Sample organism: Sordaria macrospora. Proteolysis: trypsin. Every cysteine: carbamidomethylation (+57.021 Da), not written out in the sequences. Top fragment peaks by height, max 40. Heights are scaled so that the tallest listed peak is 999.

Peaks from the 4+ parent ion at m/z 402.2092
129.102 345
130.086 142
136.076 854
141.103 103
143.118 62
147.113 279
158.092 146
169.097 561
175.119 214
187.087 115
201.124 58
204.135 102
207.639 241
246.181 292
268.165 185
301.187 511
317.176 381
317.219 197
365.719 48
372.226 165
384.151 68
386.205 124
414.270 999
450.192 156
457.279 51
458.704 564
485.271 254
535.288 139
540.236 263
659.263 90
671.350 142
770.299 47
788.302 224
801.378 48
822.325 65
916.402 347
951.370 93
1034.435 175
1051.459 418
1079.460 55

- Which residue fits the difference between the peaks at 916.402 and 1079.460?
  The distance between the peaks is 163.058, which fits the residue mass of tyrosine (Y), 163.063.

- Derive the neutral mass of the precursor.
  1604.808 Da, obtained as 4 × (m/z − 1.00728).

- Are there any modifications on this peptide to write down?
  No, none.

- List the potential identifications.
  #1 KEEREEDYLPAVK	very high, 99%

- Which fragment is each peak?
  129.102 y1-H2O; 130.086 y1-NH3; 136.076 imm. Y; 141.103 internal PA-CO; 147.113 y1; 169.097 internal PA; 207.639 y4^2+; 246.181 y2; 268.165 internal PAV; 317.219 y3; 414.270 y4; 450.192 b7-NH3^2+; 458.704 b7^2+; 540.236 b8^2+; 801.378 b6; 916.402 b7; 1079.460 b8
Looks chimeric with: KGEAVWYAPGK, 3+, precursor 402.55. Ions: 204.135 y2; 301.187 y3; 372.226 y4; 386.205 b4; 485.271 b5; 535.288 y5; 671.350 b6